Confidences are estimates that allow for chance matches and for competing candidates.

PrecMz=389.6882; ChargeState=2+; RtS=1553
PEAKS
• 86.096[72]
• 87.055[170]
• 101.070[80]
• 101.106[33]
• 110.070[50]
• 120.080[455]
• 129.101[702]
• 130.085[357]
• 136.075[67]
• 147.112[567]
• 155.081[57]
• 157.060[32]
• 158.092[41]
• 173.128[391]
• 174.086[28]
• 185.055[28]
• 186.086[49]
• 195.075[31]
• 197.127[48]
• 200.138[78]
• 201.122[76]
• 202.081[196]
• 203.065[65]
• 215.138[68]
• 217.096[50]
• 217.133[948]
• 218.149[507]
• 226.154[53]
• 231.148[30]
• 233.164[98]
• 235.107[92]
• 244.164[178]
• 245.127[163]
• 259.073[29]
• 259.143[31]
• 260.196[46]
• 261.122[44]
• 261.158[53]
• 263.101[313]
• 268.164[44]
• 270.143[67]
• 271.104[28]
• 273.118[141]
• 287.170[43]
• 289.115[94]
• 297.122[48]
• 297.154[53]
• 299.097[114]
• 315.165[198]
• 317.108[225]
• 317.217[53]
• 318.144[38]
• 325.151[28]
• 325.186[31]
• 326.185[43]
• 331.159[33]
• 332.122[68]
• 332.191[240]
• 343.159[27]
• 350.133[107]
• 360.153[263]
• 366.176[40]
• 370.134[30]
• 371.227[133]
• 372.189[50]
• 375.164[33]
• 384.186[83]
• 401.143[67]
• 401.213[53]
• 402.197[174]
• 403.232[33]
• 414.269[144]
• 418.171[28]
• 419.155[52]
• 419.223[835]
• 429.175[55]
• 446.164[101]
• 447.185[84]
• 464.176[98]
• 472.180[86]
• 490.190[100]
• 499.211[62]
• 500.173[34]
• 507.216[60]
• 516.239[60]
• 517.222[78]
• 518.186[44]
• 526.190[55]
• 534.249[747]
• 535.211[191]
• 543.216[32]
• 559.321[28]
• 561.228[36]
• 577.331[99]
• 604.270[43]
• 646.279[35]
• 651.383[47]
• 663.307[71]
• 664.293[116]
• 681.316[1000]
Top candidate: PFDSNAK [0.99]
Mods: none; Theoretical neutral mass: 777.3657 Da; Matched intensity: 72%; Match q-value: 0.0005; Protein match: Peptide chain release factor 2 (Fjoh_2553, A5FGT8); Position in protein: 89-95; Protein's organism: Flavobacterium johnsoniae; Measured neutral mass: 777.362 Da; Residues the ladder does not order: none
Peak labels: imm. N 87.055; imm. K 101.106; imm. F 120.080; y1-H2O 129.101; y1-NH3 130.085; y1 147.112; internal NA-CO 158.092; internal SN-CO 174.086; internal DS-H2O 185.055; internal NA 186.086; y2-H2O 200.138; y2-NH3 201.122; internal SN 202.081; internal DS 203.065; a2 217.133; y2 218.149; internal FD-CO 235.107; b2 245.127; internal FD 263.101; internal SNA 273.118; internal DSN-H2O 299.097; y3-NH3 315.165; internal DSN 317.108; internal FDS-H2O 332.122; y3 332.191; internal FDS 350.133; b3 360.153; y4-H2O 401.213; y4-NH3 402.197; y4 419.223; b4-H2O 429.175; b4 447.185; internal FDSN 464.176; y5-H2O 516.239; y5-NH3 517.222; y5 534.249; b5-H2O 543.216; b5 561.228; y6-H2O 663.307; y6-NH3 664.293; y6 681.316

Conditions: Species: Flavobacterium johnsoniae UW101. Conditions of this sample: strain: UW101; material: soluble fraction; extract: SDS-PAGE gel bands, trypsin digest. For digestion, trypsin was used. Mass spectrometer: Orbitrap Fusion Lumos.